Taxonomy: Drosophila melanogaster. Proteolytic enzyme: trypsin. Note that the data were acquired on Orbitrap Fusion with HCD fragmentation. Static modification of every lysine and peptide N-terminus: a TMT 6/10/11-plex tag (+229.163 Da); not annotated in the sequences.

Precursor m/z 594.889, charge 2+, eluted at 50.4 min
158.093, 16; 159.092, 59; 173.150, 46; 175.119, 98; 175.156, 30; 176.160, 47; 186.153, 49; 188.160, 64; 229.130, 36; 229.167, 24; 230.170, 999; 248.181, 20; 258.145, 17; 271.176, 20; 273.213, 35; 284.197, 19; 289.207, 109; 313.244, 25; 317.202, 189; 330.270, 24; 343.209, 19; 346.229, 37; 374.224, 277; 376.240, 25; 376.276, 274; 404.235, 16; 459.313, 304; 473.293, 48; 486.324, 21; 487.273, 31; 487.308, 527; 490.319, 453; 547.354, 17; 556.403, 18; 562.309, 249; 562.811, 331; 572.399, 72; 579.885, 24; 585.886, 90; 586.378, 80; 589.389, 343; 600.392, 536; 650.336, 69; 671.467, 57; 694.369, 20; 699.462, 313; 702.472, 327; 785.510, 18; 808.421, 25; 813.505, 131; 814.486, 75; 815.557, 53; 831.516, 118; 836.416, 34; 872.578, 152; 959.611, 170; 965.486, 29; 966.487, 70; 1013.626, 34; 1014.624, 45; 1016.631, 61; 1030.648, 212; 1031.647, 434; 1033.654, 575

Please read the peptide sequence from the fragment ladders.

The uncharged mass of the precursor at m/z 594.889 (2+) is 1187.763 Da.

y series (read from the C-terminus; start 19.018, water plus a proton):
y1 376.276: +357.258 = K(+229.16)
y2 490.319: +114.043 = N
y3 589.389: +99.070 = V
y4 702.472: +113.083 = L/I
y5 815.557: +113.085 = L/I
y6 872.578: +57.021 = G
Interval from the last y ion to the full peptide (MH+): 316.19 = S with the terminal +229.16

b series, N-terminal end first, starting from the mass of a proton (1.007):
b1 317.202: +316.195 = S with the terminal +229.16
b2 374.224: +57.022 = G
b3 487.308: +113.084 = L/I
b4 600.392: +113.084 = L/I
b5 699.462: +99.070 = V
b6 813.505: +114.043 = N
Last b ion to MH+ minus water: 357.26 = K(+229.16)

Match = SGILVNK, mass (calc.) = 1187.764 Da. The mass differences alone cannot distinguish L from I.

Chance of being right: 0.99
Annotated peaks: tag ion at 230.170, internal GIL at 284.197, a1 at 289.207, b1 at 317.202, a2 at 346.229, b2 at 374.224, y1 at 376.276, a3 at 459.313, y2-NH3 at 473.293, b3 at 487.308, y2 at 490.319, a4 at 572.399, prec-H2O++ at 585.886, prec-NH3++ at 586.378, y3 at 589.389, b4 at 600.392, a5 at 671.467, b5 at 699.462, y4 at 702.472, a6 at 785.510, b6 at 813.505, y5 at 815.557, y6 at 872.578